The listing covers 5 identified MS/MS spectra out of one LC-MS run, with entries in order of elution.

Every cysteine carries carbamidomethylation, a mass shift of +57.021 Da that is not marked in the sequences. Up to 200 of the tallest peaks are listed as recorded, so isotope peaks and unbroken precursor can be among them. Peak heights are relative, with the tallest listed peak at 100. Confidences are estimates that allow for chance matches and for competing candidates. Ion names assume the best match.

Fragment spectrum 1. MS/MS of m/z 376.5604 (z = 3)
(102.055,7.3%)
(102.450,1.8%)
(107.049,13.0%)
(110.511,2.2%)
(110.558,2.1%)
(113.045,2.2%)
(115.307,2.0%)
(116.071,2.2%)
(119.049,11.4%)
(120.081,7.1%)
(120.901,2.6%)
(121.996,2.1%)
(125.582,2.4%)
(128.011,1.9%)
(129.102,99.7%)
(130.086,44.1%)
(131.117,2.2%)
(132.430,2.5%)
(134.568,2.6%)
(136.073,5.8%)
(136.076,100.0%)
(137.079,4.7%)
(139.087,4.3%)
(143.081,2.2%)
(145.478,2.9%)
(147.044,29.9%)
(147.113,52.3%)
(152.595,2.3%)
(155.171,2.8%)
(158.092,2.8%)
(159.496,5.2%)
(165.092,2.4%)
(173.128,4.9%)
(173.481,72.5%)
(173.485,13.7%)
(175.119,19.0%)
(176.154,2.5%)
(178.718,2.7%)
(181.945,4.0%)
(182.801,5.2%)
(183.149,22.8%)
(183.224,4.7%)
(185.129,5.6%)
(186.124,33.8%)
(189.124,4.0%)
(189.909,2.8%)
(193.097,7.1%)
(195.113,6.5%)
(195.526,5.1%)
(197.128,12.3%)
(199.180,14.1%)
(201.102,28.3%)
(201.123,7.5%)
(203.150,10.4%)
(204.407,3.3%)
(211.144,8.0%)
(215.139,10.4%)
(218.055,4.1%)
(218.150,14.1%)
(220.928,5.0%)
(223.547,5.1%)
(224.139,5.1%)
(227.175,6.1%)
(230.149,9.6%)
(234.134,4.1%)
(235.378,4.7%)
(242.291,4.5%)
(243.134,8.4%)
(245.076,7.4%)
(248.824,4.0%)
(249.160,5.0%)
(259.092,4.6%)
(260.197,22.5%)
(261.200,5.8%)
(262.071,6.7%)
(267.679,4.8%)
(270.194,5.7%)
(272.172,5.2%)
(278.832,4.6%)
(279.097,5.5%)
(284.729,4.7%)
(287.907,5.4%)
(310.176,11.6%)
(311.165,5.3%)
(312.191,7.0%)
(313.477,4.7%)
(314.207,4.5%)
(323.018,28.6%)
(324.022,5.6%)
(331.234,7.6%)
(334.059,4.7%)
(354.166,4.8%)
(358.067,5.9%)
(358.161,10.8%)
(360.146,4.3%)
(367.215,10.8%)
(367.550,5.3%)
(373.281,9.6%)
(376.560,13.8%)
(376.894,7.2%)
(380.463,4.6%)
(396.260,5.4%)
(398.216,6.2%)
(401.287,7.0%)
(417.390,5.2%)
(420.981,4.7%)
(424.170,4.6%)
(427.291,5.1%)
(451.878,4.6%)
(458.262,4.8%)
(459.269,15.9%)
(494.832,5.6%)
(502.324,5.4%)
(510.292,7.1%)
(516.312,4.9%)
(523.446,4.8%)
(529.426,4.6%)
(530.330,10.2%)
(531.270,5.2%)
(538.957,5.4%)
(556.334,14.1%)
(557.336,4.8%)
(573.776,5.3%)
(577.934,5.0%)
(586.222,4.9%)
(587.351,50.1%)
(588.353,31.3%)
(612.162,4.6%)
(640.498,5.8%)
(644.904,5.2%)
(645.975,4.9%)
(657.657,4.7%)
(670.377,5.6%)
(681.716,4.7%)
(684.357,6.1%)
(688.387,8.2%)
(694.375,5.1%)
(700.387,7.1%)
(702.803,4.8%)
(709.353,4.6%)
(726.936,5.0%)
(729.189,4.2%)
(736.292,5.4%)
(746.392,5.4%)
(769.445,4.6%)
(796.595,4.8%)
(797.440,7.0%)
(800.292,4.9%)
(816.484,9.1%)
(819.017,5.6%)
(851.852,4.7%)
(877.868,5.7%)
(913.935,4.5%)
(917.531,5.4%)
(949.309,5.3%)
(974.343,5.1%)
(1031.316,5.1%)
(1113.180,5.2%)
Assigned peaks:
* 129.102 = y1-H2O
* 147.113 = y1
* 130.086 = y1-NH3
* 183.149 = a2
* 459.269 = y8(2+)
* 218.150 = y2
* 556.334 = y5-NH3
* 376.560 = parent(3+)
* 816.484 = y7
* 688.387 = y6
* 211.144 = b2
* 331.234 = y3
* 201.123 = y2-NH3
* 102.055 = immonium E
* 376.894 = parent(3+)+i
* 797.440 = b7
* 312.191 = b3
* 684.357 = b6
* 670.377 = y6-H2O
* 917.531 = y8
* 427.291 = y4-NH3
* 557.336 = y5-NH3+i
* 769.445 = a7
* 314.207 = y3-NH3
Peptide matches:
1) PLTKDELIAK | 0.99
Modified residues: none | Precursor error: -0.4 ppm | Backbone bonds with an ion: 7 of 9 | Source protein: YbaK/aminoacyl-tRNA synthetase-associated domain-containing protein (CHLRE_10g425950v5, A0A2K3D9I0) | Protein's organism: Chlamydomonas reinhardtii | Stretches of unproven order: P1-L2, D5-E6

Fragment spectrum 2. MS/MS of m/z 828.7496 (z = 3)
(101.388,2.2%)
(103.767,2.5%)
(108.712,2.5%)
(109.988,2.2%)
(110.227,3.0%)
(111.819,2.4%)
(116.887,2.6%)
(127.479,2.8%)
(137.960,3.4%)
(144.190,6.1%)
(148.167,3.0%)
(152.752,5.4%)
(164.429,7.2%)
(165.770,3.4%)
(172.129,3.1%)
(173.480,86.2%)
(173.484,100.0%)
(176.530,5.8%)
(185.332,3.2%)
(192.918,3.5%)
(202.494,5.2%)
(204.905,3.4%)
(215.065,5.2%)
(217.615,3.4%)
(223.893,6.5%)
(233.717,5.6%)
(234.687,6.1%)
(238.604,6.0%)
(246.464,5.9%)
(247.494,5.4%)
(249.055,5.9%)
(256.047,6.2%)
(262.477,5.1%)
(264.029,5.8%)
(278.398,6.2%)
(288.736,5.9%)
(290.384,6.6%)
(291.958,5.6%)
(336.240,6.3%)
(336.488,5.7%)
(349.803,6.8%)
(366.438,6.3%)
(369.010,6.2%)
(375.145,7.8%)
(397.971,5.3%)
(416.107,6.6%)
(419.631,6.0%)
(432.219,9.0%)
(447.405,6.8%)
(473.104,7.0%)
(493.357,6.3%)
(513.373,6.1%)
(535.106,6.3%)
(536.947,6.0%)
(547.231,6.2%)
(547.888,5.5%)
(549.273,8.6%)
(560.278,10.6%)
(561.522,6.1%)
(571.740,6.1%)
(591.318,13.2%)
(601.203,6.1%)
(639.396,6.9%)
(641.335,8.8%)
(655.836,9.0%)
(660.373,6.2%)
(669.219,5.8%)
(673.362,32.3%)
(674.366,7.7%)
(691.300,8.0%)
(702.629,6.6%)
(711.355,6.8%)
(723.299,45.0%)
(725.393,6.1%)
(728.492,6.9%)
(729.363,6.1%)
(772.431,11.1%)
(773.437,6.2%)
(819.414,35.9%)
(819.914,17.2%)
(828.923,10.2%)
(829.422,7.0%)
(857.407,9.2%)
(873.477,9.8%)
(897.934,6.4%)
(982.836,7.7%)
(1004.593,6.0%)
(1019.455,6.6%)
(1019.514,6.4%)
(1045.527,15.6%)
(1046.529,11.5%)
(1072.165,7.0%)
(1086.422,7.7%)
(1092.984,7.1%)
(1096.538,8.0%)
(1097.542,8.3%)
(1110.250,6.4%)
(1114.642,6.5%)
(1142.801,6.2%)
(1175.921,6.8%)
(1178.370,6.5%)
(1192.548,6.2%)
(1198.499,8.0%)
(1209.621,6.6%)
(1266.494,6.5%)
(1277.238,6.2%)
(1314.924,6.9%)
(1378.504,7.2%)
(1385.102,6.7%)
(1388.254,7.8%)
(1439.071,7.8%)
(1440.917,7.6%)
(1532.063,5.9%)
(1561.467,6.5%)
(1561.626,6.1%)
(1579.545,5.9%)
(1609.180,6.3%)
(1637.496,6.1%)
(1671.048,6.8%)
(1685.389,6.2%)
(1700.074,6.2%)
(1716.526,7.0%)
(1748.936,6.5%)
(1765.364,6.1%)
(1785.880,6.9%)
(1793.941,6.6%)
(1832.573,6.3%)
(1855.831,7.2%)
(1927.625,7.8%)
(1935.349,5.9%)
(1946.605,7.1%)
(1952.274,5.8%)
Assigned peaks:
* 673.362 = y6
* 1045.527 = y10
* 1046.529 = y10+i
* 772.431 = y7
* 560.278 = y5
* 873.477 = y8
* 432.219 = y4
* 655.836 = b13(2+)
* 641.335 = b6
* 1097.542 = b11+i
* 1096.538 = b11
* 674.366 = y6+i
* 711.355 = b14-H2O(2+)
* 1209.621 = b12
* 897.934 = b18-NH3(2+)
* 773.437 = y7+i
Peptide matches:
1) AGQDIRPVGSDITEGDTVLQAGER | 0.90
Modified residues: none | Precursor error: +0.7 ppm | Backbone bonds with an ion: 10 of 23 | Stretches of unproven order: A1-R6, P7-D11, G15-D16, A21-R24

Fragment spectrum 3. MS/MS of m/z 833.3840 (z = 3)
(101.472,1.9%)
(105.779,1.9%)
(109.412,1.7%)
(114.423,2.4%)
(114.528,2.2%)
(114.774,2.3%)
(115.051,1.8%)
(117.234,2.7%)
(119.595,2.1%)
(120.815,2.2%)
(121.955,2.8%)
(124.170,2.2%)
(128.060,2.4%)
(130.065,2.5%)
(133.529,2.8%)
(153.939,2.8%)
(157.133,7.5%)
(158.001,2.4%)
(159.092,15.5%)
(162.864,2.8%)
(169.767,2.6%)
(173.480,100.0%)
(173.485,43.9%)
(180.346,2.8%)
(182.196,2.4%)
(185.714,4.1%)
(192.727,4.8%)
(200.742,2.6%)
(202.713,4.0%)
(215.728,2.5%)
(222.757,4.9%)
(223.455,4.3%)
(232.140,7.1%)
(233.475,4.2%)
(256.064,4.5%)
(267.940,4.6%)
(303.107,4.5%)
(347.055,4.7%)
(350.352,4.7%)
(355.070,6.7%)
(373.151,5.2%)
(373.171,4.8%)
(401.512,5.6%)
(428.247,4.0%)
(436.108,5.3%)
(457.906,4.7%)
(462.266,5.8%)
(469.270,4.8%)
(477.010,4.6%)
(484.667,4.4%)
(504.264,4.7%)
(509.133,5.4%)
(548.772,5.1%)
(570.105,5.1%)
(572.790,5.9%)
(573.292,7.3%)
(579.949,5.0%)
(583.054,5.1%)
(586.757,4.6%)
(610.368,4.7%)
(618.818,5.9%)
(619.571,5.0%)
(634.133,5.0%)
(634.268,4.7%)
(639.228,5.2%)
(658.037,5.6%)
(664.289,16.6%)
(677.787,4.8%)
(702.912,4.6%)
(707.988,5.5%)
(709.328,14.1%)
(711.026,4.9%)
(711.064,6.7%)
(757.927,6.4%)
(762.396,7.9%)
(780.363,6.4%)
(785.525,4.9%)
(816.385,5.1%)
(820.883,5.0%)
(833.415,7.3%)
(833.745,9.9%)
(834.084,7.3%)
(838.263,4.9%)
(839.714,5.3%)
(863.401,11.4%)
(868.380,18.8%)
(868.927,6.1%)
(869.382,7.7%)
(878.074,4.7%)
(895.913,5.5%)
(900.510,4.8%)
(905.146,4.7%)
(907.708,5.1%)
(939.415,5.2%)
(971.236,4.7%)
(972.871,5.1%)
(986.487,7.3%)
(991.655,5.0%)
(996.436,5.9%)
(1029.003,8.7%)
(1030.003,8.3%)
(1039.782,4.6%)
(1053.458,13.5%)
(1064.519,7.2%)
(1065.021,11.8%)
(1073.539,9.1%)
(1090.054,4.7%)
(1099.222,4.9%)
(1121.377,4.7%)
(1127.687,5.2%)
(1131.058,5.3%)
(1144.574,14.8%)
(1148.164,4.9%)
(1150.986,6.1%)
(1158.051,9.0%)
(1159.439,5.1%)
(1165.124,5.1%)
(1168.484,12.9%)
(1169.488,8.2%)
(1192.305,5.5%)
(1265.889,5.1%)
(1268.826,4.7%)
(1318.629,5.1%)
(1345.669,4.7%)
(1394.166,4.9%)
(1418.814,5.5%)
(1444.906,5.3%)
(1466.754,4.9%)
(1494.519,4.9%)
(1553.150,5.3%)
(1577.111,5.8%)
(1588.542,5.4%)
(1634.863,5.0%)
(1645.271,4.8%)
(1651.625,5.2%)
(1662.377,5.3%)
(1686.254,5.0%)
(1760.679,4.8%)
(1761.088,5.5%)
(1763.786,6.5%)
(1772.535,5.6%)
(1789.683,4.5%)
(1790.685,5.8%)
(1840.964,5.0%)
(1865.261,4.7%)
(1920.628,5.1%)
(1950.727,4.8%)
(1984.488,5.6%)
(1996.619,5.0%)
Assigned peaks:
* 868.380 = y8
* 664.289 = y6
* 159.092 = immonium W
* 1144.574 = b13
* 709.328 = b8
* 1053.458 = y11
* 1168.484 = y12
* 863.401 = b10
* 1073.539 = b12
* 1169.488 = y12+i
* 869.382 = y8+i
* 573.292 = b13(2+)+i
* 232.140 = y2
* 780.363 = b17(2+)
* 996.436 = y10
* 572.790 = b13(2+)
* 939.415 = y9
* 373.151 = int AWD
* 677.787 = y13(2+)
Peptide matches:
1) AEAAAHGTPGPLAWDGGAGFTSEDGR | 0.90
Modified residues: none | Precursor error: +1.7 ppm | Backbone bonds with an ion: 11 of 25 | Source protein: Fe-hydrogenase (hyd1, Q9FYU1) | Protein's organism: Chlamydomonas reinhardtii | Stretches of unproven order: A1-T8, P9-G10, P11-L12, G19-F20, T21-D24, G25-R26

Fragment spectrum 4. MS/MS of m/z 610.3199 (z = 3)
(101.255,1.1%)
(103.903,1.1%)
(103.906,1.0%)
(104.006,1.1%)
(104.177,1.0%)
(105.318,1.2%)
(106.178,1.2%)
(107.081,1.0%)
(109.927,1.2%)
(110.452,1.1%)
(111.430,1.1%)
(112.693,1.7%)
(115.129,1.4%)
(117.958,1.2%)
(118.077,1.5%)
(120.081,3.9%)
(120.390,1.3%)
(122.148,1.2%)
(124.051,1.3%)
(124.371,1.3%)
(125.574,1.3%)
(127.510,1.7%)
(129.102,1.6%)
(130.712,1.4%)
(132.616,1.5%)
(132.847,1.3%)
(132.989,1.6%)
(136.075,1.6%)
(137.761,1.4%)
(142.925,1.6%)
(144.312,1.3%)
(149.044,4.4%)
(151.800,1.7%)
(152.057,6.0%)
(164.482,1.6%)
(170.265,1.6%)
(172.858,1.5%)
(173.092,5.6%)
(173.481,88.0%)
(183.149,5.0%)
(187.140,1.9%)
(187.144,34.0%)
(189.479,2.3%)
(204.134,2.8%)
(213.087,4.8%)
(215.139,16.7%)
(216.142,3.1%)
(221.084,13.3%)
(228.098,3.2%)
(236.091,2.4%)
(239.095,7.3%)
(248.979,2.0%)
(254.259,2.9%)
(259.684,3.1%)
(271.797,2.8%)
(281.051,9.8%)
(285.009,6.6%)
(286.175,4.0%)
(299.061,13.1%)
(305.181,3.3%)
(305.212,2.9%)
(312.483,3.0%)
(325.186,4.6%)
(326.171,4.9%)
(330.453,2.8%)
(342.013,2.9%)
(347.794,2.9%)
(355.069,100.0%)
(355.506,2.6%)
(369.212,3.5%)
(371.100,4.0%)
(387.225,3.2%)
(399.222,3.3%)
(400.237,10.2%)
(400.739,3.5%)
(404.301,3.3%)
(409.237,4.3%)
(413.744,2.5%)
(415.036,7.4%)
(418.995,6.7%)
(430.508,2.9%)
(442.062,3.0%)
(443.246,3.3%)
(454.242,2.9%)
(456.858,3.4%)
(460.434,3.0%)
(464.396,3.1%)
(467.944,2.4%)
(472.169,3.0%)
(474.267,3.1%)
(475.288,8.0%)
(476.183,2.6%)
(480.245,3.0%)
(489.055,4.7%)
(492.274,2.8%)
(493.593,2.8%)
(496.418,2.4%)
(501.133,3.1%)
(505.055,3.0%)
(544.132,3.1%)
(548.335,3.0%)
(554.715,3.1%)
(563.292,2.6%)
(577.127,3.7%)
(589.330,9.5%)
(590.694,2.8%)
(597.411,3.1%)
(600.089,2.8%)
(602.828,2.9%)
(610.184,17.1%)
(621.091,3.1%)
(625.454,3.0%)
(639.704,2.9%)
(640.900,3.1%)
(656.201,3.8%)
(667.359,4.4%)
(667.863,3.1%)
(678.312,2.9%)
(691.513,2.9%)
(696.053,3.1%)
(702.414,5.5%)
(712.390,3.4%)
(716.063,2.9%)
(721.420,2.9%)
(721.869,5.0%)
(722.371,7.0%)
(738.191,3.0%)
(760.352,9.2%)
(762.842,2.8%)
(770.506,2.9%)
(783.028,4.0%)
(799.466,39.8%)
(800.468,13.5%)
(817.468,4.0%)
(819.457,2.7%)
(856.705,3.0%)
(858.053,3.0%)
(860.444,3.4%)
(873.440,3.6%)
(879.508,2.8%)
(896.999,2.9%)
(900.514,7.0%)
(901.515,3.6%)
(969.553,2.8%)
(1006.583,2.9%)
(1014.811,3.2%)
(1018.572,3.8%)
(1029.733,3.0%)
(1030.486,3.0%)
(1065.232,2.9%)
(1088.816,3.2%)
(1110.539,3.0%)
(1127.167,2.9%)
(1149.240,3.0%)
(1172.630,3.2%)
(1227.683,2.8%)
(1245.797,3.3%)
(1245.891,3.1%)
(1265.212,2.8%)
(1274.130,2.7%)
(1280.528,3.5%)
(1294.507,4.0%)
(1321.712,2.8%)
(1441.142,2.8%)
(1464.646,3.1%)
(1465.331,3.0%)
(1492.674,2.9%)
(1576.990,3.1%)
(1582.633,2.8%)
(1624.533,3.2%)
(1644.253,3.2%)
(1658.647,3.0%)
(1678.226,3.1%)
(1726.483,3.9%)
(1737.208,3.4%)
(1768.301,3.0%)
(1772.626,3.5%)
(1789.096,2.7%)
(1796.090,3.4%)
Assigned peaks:
* 799.466 = y8
* 187.144 = a2
* 215.139 = b2
* 800.468 = y8+i
* 400.237 = y8(2+)
* 589.330 = y6
* 475.288 = y5
* 900.514 = y9
* 722.371 = y14(2+)+i
* 173.092 = y4-NH3(2+)
* 702.414 = y7
* 721.869 = y14(2+)
* 326.171 = int PDL
* 325.186 = int PIN
* 286.175 = b3
* 901.515 = y9+i
* 369.212 = b4-H2O
* 400.739 = y8(2+)+i
* 712.390 = b7
* 305.181 = y3
* 387.225 = b4
* 216.142 = b2+i
* 1030.486 = b10
* 204.134 = y2
* 129.102 = y1-H2O
Peptide matches:
1) TLATPDLGCTPINLGTGK | 0.99
Modified residues: only the fixed ones | Precursor error: -1.2 ppm | Backbone bonds with an ion: 11 of 17 | Stretches of unproven order: T1-L2, P5-L7, G8-C9, L14-G15, G17-K18

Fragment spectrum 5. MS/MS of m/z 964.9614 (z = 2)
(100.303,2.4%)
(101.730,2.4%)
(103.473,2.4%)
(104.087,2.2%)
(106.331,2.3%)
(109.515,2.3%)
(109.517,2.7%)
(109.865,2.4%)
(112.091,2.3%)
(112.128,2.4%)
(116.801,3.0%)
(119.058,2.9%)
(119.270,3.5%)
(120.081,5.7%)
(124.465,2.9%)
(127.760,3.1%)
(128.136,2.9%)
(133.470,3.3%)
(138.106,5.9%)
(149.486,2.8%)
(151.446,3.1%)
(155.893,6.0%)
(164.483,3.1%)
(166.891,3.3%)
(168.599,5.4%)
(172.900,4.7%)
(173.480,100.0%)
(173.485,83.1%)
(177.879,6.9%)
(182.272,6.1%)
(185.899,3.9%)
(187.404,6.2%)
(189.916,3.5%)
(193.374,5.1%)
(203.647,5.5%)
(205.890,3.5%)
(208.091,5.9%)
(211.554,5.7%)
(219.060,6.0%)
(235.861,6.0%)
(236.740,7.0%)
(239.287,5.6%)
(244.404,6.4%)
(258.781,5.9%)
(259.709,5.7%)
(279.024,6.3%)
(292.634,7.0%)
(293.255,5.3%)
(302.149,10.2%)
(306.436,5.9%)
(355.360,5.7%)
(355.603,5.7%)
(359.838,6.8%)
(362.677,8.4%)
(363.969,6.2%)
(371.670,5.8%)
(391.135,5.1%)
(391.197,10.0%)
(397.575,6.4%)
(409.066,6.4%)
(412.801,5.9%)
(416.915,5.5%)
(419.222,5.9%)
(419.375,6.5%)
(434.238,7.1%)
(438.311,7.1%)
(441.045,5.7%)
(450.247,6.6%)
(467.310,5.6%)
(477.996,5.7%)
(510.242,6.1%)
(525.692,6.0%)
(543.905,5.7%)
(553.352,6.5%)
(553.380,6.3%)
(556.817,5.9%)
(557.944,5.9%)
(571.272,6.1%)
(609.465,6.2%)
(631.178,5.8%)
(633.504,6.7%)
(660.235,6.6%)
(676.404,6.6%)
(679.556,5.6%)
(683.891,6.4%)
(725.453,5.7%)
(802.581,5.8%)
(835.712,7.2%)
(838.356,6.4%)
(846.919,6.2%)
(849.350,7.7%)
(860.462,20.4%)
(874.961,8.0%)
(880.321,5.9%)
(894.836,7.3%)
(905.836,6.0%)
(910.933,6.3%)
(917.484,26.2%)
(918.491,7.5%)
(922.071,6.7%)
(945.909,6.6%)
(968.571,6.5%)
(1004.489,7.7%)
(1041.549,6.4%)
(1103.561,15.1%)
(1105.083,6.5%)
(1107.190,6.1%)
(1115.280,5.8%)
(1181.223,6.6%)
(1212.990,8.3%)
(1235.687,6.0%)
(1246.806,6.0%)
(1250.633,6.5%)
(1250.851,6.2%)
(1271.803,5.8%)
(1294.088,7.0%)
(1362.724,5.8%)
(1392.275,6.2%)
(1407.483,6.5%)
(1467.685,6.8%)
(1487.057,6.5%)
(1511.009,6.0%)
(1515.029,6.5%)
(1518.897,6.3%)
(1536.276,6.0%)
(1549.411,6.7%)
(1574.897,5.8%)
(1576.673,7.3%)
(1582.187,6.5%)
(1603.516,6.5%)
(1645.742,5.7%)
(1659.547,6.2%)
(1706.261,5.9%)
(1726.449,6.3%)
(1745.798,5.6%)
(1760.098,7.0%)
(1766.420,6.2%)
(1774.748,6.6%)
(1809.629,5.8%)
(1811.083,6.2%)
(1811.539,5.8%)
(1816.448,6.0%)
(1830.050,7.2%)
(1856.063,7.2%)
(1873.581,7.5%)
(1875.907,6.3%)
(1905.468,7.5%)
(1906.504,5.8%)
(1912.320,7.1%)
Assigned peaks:
* 917.484 = y8
* 860.462 = y7
* 1103.561 = y9
* 302.149 = b3-H2O
* 391.197 = b4
* 918.491 = y8+i
* 1467.685 = y12
* 450.247 = y3
* 1250.633 = y10
* 120.081 = immonium F
Peptide matches:
1) ATFAAGCFWGPELAFQR | 0.90
Modified residues: only the fixed ones | Precursor error: +2.2 ppm | Backbone bonds with an ion: 7 of 16 | Source protein: peptidylprolyl isomerase (CHLRE_01g012150v5, A0A2K3E5I4) | Protein's organism: Chlamydomonas reinhardtii | Stretches of unproven order: A1-A4, G6-C7, P11-A14, F15-R17

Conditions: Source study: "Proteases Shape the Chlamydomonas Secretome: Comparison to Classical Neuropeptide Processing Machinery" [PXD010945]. The sample analysed here came from Chlamydomonas reinhardtii. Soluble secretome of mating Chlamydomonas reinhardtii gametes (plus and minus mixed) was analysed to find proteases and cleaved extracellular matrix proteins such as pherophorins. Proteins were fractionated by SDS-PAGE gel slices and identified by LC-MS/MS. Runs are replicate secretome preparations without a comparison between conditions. Recorded for this sample: material: soluble secretome of mating gametes; extract: SDS-PAGE gel slice, tryptic digest. The sample was digested using trypsin. Instrument and fragmentation method: Orbitrap Fusion, HCD.